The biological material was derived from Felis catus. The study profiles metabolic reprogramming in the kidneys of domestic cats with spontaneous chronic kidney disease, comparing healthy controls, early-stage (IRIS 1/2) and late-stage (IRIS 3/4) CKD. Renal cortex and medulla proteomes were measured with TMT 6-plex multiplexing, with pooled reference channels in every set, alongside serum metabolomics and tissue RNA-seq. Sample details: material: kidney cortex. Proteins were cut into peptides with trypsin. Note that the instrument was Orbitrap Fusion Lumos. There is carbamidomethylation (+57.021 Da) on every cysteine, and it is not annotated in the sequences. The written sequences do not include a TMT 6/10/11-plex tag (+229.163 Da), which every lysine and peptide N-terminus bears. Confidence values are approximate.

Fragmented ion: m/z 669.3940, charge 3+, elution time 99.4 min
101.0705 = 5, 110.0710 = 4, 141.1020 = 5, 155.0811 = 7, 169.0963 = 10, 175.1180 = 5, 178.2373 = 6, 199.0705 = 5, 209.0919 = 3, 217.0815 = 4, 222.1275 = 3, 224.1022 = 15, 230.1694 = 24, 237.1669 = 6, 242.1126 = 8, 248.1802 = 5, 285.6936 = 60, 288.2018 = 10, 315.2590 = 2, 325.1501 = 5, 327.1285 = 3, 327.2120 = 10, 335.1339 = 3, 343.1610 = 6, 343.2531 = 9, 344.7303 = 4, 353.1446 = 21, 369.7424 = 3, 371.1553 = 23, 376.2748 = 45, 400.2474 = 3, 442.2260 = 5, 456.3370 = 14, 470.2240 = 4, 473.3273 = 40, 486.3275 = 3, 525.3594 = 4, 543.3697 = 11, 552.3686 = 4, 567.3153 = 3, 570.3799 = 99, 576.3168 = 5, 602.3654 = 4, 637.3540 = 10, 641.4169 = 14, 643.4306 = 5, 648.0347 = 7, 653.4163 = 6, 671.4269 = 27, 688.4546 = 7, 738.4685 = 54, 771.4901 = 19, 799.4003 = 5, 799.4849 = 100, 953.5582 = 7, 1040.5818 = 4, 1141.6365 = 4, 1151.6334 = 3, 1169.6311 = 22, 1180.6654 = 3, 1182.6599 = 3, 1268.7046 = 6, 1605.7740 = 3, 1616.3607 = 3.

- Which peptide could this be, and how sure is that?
  LLSQQPGSEVPAPPK
Posterior probability: 99%
Lower-ranked matches: none close

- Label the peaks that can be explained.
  {"immonium Q": 101.0705, "int. PA-28": 141.1020, "int. PG": 155.0811, "int. PA": 169.0963, "int. SE-18": 199.0705, "int. SE": 217.0815, "int. PGS-18": 224.1022, "intact tag": 230.1694, "y2^2": 237.1669, "int. PGS": 242.1126, "y3^2": 285.6936, "a1": 315.2590, "b1": 343.2531, "y5^2": 369.7424, "int. PGSE": 371.1553, "y1": 376.2748, "b2": 456.3370, "int. PGSEV": 470.2240, "y2": 473.3273, "b3-18": 525.3594, "b3": 543.3697, "y3-18": 552.3686, "y3": 570.3799, "y4": 641.4169, "a4": 643.4306, "b4-18": 653.4163, "b4": 671.4269, "y5": 738.4685, "a5": 771.4901, "b5": 799.4849, "b7": 953.5582, "b8": 1040.5818, "a9": 1141.6365, "b9": 1169.6311, "b10": 1268.7046}

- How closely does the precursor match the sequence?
  Theoretical m/z = 669.3944, thus error = -0.6 ppm.

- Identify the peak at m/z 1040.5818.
  The m/z 1040.5818 peak is b8, meaning the first 8 residues (LLSQQPGS), charge 1+.

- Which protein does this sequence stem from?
  Valine--tRNA ligase (VARS1, A0ABI7Y7N7), residues 215 to 229.